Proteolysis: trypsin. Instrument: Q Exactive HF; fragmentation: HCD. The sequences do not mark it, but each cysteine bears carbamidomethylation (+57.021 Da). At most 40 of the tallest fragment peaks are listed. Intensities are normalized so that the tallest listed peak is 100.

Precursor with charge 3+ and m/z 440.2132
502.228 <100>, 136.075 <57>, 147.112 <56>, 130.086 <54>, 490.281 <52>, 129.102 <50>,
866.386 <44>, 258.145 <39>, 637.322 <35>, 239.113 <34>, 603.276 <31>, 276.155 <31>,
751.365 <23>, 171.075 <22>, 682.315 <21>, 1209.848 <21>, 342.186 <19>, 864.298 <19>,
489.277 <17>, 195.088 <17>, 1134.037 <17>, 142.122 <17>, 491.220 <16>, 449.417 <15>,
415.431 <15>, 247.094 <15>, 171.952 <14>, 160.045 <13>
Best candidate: ITTHDNPTYEK (99%)
Chemical formula: C57H87N15O21
Precursor mass error: -1.8 ppm
Share of listed intensity explained: 67%
Bonds covered: 7 of 10
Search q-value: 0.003
Observed mass: 1317.618 Da
Ions assigned: 129.102: y(1)-H2O, 130.086: y(1)-NH3, 136.075: imm. Y, 147.112: y(1), 239.113: int. TH, 258.145: y(2)-H2O, 276.155: y(2), 502.228: y(8)^2+, 603.276: y(10)^2+, 637.322: y(5), 682.315: b(6), 751.365: y(6), 866.386: y(7)